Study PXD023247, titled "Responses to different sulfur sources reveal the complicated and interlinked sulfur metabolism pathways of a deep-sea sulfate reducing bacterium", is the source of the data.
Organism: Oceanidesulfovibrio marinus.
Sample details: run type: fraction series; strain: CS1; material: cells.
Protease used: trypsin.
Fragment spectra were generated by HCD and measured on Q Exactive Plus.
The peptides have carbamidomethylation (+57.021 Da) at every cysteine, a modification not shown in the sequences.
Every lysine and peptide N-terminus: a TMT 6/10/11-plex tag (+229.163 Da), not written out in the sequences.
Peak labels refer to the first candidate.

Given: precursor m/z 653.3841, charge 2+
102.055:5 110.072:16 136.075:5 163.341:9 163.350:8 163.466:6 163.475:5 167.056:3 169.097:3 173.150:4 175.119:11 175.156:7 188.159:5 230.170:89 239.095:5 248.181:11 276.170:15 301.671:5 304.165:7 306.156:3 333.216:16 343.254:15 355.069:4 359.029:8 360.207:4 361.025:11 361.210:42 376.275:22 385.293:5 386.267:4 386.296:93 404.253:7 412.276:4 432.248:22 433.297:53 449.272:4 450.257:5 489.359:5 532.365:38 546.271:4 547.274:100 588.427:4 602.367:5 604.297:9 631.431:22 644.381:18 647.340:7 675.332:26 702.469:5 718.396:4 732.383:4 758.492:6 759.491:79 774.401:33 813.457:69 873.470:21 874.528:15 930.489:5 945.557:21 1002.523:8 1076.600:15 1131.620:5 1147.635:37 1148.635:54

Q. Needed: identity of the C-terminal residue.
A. Lysine [K].

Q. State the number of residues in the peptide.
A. 9 amino acid residues.

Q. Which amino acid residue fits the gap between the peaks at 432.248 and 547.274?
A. Subtraction gives 115.026, which matches the residue mass of aspartate (D) (115.027).

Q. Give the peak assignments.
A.
376.275  y1 +K
433.297  y2 +G
532.365  y3 +V
631.431  y4 +V
702.469  y5 +A
759.491  y6 +G
945.557  y8 +AD
361.210  b1 +M
432.248  b2 +A
547.274  b3 +D
604.297  b4 +G
675.332  b5 +A
774.401  b6 +V
873.470  b7 +V
930.489  b8 +G
333.216  a1
404.253  a2
647.340  a5
644.381  precursor-H2O^2
230.170  whole tag

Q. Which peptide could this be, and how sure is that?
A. MADGAVVGK
Certainty: 99%